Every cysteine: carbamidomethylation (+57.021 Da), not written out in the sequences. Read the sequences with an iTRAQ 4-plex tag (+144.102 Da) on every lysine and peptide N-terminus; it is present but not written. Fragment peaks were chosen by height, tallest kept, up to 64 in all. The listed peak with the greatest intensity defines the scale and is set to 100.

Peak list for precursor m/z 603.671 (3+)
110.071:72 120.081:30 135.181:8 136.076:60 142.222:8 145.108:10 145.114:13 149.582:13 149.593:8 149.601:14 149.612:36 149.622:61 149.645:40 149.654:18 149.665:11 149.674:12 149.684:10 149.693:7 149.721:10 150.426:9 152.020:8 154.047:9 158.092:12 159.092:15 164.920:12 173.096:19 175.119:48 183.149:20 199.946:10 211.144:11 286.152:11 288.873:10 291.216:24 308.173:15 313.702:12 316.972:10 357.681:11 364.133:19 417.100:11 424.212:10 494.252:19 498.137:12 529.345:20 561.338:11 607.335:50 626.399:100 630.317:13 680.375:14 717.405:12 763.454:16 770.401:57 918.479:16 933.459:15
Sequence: YWLYYLHPILQR (99%)
Modifications: only the fixed ones | Chemical formula: C88[13C]3H129N20[15N]O18 | Matched intensity: 51% | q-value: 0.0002 | Source protein: Beta-1,4-galactosyltransferase 1 (B4galt1, P15535) | Location: 194-205 | Taxon: Mus musculus | Precursor neutral mass: 1807.991 Da
What each peak is: imm. H = 110.07, imm. Y = 136.08, intact tag = 145.11, y1-NH3 = 158.09, imm. W = 159.09, y1 = 175.12, PI-CO internal = 183.15, PI internal = 211.14, y2-NH3 = 286.15, b1 = 308.17, y5 2+ = 313.70, b2 = 494.25, y4 = 529.35, b3 = 607.34, y5 = 626.40, y6 = 763.45, b4 = 770.40, b5 = 933.46

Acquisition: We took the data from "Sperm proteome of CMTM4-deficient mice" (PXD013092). The biological material was derived from Mus musculus. The sample: material: sperm; itraq mix: Cmtm4 knockout and wild type. enzyme=trypsin. The instrument used was Q Exactive.